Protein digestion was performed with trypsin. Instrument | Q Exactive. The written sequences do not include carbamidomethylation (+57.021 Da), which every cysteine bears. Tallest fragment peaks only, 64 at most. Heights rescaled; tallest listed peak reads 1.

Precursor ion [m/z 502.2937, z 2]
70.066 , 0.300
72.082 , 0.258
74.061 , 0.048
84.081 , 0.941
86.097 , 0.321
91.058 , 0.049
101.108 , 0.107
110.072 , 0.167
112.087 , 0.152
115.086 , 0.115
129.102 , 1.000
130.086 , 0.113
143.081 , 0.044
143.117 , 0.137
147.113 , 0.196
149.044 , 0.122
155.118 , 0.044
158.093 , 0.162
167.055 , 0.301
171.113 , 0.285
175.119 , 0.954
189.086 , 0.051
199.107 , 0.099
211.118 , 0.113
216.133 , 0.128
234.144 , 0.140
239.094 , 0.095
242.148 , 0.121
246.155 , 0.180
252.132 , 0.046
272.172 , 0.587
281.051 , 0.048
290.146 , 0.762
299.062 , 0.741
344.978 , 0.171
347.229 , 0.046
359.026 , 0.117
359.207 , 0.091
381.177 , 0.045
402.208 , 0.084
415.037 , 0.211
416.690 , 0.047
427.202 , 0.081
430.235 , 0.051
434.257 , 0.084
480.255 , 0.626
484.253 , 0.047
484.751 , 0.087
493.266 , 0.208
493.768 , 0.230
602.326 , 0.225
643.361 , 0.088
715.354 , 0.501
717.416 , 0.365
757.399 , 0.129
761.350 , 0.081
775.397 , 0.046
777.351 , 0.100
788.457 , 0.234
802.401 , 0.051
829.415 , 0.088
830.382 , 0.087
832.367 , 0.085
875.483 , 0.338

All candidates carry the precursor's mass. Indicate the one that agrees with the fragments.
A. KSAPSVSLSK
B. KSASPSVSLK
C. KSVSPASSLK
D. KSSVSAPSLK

Answer: A, KSAPSVSLSK.

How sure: 99%
Fragment assignments: immonium P = 70.066, immonium V = 72.082, immonium K-NH3 = 84.081, immonium L/I = 86.097, a1 = 101.108, y1-H2O = 129.102, y1-NH3 = 130.086, y1 = 147.113, b2-NH3 = 199.107, b2 = 216.133, y2 = 234.144, y3 = 347.229, y7²⁺ = 359.207, y4 = 434.257, y7 = 717.416, y8 = 788.457, y9 = 875.483